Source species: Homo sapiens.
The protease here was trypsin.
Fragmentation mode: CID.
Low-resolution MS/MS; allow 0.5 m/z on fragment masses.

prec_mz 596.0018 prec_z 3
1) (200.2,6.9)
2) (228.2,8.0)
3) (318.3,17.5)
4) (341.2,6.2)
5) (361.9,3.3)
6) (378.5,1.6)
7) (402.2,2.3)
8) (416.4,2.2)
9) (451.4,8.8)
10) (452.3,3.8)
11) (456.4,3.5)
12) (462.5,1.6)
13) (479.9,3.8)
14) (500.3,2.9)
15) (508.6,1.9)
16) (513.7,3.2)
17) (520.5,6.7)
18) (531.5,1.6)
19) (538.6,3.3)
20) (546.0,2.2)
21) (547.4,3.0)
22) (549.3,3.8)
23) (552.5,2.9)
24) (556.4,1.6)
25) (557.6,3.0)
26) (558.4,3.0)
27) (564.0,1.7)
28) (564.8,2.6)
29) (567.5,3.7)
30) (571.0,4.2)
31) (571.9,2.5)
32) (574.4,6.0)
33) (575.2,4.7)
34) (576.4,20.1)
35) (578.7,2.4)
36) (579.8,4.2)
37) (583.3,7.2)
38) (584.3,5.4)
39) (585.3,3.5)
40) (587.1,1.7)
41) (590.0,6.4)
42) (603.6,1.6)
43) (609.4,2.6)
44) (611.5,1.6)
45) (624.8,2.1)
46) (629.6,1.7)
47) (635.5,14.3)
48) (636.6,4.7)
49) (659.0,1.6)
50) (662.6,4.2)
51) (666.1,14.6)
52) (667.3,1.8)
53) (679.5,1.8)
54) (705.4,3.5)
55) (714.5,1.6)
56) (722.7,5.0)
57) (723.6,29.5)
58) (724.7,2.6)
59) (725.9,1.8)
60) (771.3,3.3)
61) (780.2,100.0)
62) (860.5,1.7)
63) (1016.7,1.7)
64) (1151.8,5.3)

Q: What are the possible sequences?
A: NILDFPQHVSPSK(+304.21) [very strong, 99%]

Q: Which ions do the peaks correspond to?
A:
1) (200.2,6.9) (a2)
2) (228.2,8.0) (b2)
3) (318.3,17.5) (y3++)
4) (341.2,6.2) (b3)
5) (361.9,3.3) (y4++)
6) (378.5,1.6) (?)
7) (402.2,2.3) (?)
8) (416.4,2.2) (?)
9) (451.4,8.8) (y1)
10) (452.3,3.8) (?)
11) (456.4,3.5) (b4)
12) (462.5,1.6) (?)
13) (479.9,3.8) (y6++)
14) (500.3,2.9) (?)
15) (508.6,1.9) (?)
16) (513.7,3.2) (?)
17) (520.5,6.7) (?)
18) (531.5,1.6) (?)
19) (538.6,3.3) (?)
20) (546.0,2.2) (?)
21) (547.4,3.0) (?)
22) (549.3,3.8) (?)
23) (552.5,2.9) (?)
24) (556.4,1.6) (?)
25) (557.6,3.0) (?)
26) (558.4,3.0) (?)
27) (564.0,1.7) (?)
28) (564.8,2.6) (?)
29) (567.5,3.7) (?)
30) (571.0,4.2) (?)
31) (571.9,2.5) (?)
32) (574.4,6.0) (?)
33) (575.2,4.7) (?)
34) (576.4,20.1) (b10++)
35) (578.7,2.4) (?)
36) (579.8,4.2) (?)
37) (583.3,7.2) (?)
38) (584.3,5.4) (?)
39) (585.3,3.5) (?)
40) (587.1,1.7) (?)
41) (590.0,6.4) (?)
42) (603.6,1.6) (?)
43) (609.4,2.6) (?)
44) (611.5,1.6) (?)
45) (624.8,2.1) (b11++)
46) (629.6,1.7) (?)
47) (635.5,14.3) (y3)
48) (636.6,4.7) (y3 13C)
49) (659.0,1.6) (?)
50) (662.6,4.2) (?)
51) (666.1,14.6) (y9++)
52) (667.3,1.8) (?)
53) (679.5,1.8) (?)
54) (705.4,3.5) (?)
55) (714.5,1.6) (?)
56) (722.7,5.0) (y4)
57) (723.6,29.5) (y10++)
58) (724.7,2.6) (?)
59) (725.9,1.8) (?)
60) (771.3,3.3) (?)
61) (780.2,100.0) (y11++)
62) (860.5,1.7) (?)
63) (1016.7,1.7) (?)
64) (1151.8,5.3) (b10)